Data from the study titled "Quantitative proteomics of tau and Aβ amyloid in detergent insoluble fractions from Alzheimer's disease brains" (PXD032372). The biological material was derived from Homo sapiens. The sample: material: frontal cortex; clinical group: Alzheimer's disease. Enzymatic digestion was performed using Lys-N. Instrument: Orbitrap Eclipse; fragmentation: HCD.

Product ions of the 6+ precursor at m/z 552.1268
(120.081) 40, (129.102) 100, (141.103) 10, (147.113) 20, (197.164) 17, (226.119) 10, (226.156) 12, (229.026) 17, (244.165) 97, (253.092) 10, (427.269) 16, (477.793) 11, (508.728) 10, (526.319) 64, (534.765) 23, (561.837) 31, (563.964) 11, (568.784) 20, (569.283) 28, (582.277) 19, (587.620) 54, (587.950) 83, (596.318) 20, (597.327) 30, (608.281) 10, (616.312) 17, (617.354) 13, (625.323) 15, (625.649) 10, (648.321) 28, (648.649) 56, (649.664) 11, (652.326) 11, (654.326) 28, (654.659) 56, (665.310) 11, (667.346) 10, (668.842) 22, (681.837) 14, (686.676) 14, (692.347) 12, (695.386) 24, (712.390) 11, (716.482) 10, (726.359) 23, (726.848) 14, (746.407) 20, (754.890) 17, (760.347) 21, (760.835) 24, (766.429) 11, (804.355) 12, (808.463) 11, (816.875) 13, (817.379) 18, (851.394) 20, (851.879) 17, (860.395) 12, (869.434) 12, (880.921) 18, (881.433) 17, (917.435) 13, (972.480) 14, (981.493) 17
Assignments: immonium F = 120.081, y1-H2O = 129.102, y1 = 147.113, y2-H2O = 226.156, y2 = 244.165, y7++ = 427.269, y8++ = 477.793, y9++ = 526.319, y10++ = 561.837, b14+++ = 587.620, b14+++ iso1 = 587.950, internal PTHFL = 596.318, y11-NH3++ = 617.354, b15+++ = 625.323, b16+++ = 654.326, b16+++ iso1 = 654.659, b17+++ = 686.676, internal PTHFLV = 695.386, y6 = 716.482, b6 = 746.407, b12++ = 754.890, b14++ = 880.921, b16-NH3++ = 972.480
Putative peptide: KIIFEDDRC[Carbamidomethyl]LAFHDISPQAPTHFLVIPK (strong)
Modified residues: carbamidomethylation on C9
Formula: C153H235N39O41S
Calculated mass: 3306.7223 Da
Mass error: -1.6 ppm
Bonds covered: 13 of 27
Protein: Adenosine 5'-monophosphoramidase HINT1 (HINT1, P49773)
Neutral mass: 3306.717 Da
Residues whose order the peaks leave open: K1-D6, D7-F12, H13-D14, F23-I26